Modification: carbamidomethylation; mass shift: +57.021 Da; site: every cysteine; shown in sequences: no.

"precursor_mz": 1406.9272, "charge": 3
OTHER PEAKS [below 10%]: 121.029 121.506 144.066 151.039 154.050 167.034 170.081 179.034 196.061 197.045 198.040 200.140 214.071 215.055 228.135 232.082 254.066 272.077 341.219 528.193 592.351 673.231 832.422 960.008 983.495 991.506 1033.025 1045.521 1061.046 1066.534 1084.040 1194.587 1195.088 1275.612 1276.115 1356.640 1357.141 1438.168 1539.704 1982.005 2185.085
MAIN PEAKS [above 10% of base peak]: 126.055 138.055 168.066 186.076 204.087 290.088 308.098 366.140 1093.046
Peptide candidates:
  NLINDYVSN[+2236.7623]QTQGM[+15.9949]IKK (confidence 0.90)
Modifications: an N-glycan of composition HexNAc4Hex5NeuGc2 on N9 and oxidation on M14
Error: +0.9 ppm
Backbone bonds with an ion: 4 of 16
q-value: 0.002
Source protein: Serine (or cysteine) peptidase inhibitor, clade A, member 3K (Serpina3k, A0A0R4J0I1)
Location: 177-193
Measured neutral mass: 4217.760 Da
Fragment ions: 204.09 oxonium HexNAc, 138.06 oxonium HexNAc fragment, 366.14 oxonium HexHexNAc, 290.09 oxonium NeuGc-H2O, 168.07 oxonium HexNAc-2H2O, 186.08 oxonium HexNAc-H2O, 1093.05 Y1^2, 308.10 oxonium NeuGc, 1195.09 Y2^2 M+1, 1357.14 Y4^2 M+1, 991.51 Y0^2, 1276.12 Y3^2 M+1, 1194.59 Y2^2, 528.19 oxonium Hex2HexNAc, 144.07 oxonium HexNAc fragment, 1275.61 Y3^2, 2185.09 Y1, 1356.64 Y4^2, 341.22 b3, 1982.01 Y0, 228.14 b2, 200.14 a2, 832.42 b7, 592.35 y5

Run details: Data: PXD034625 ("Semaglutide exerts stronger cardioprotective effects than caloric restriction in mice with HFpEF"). The biological material was derived from Mus musculus. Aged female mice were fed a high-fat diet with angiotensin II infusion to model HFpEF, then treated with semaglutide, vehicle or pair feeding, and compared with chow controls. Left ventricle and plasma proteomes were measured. Experimental condition: material: blood plasma. Digestion enzyme: trypsin. Fragmentation was carried out by HCD.